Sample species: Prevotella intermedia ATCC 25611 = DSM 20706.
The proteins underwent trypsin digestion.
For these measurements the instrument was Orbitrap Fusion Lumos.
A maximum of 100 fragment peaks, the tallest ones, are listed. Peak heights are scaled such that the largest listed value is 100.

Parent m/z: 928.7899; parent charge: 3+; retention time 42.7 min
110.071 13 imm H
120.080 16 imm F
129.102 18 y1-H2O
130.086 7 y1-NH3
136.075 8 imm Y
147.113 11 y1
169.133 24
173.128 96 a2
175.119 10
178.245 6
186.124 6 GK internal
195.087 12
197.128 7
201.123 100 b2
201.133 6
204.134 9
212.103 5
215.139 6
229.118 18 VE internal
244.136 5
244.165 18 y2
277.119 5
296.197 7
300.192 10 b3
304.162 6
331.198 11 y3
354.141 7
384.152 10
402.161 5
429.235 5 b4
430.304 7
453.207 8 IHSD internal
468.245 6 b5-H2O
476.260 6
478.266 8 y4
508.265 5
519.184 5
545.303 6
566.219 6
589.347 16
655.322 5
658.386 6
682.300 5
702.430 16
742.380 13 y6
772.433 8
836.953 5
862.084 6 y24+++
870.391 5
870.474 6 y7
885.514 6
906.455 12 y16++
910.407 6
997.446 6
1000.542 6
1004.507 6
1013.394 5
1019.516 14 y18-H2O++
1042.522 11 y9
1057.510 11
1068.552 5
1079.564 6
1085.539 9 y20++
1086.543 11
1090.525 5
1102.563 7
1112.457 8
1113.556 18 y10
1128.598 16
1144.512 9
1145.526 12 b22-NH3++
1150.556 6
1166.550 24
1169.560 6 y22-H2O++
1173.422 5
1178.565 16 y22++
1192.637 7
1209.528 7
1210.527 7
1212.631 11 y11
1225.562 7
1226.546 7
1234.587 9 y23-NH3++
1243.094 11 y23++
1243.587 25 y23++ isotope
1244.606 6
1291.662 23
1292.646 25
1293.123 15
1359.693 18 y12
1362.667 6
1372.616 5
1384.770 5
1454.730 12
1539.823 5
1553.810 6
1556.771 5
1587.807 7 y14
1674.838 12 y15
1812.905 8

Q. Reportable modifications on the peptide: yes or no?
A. No, none.

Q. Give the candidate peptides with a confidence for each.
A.
1) TVVEGEGGMIHSDIFVADGKYTFSPK (confidence 99%)